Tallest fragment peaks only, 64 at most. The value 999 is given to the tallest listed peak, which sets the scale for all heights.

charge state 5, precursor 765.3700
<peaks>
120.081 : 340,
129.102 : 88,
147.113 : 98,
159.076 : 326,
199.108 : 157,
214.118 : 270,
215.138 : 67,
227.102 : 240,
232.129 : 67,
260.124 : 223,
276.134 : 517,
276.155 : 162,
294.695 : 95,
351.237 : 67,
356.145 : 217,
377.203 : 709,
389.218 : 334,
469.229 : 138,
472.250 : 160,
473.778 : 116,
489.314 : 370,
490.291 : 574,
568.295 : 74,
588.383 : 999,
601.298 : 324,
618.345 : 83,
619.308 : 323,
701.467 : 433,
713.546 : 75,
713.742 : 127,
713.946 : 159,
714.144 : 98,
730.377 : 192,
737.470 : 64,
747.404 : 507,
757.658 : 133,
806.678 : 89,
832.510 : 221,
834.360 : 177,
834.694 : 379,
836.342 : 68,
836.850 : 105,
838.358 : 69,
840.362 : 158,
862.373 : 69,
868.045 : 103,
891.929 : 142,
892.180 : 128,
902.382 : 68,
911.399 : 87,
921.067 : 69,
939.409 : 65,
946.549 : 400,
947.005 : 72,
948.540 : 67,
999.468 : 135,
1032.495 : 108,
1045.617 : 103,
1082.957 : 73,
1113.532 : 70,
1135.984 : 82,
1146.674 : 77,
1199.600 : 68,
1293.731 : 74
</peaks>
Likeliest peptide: TGTPEELVSC[+57.0215]SDC[+57.0215]GRSGHPTC[+57.0215]LQFTVNMIVSVRK (strong, 90%)
Modified residues: carbamidomethylation on C10, carbamidomethylation on C13 and carbamidomethylation on C21; Formula: C158H260N48O54S4; Mass error: +4.7 ppm; Explained intensity: 46%; Bond coverage: 14 of 33; Taxon: Trichoplusia ni; Measured neutral mass: 3821.814 Da; Order not shown by the fragments: T1-G2, P4-L7, S9-H18, P19-Q23, S31-R33
Assignments:
  120.081 immonium F
  129.102 y1-H2O
  147.113 y1
  159.076 b2
  232.129 a3
  260.124 b3
  294.695 y5++
  351.237 y6++
  356.145 internal-PEE
  389.218 internal-LQF
  469.229 internal-PEEL
  473.778 y8++
  489.314 y4
  568.295 internal-PEELV
  588.383 y5
  701.467 y6
  713.546 y31^5
  713.742 y31^5 13C
  713.946 y31^5 13C2
  714.144 y31^5 13C3
  832.510 y7
  946.549 y8
  947.005 y16++
  999.468 y26+++
  1032.495 y27+++
  1045.617 y9
  1146.674 y10
  1293.731 y11

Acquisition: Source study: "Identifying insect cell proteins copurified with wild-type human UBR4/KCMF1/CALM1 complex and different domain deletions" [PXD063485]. Biological source: Trichoplusia ni. The sample: strain: High Five cells; material: purified recombinant human UBR4/KCMF1/CALM1 complex with copurified insect proteins; extract: HisTrap affinity and size-exclusion purification. Protein digestion was performed with trypsin. Acquisition details: instrument Orbitrap Exploris 480, fragmentation HCD.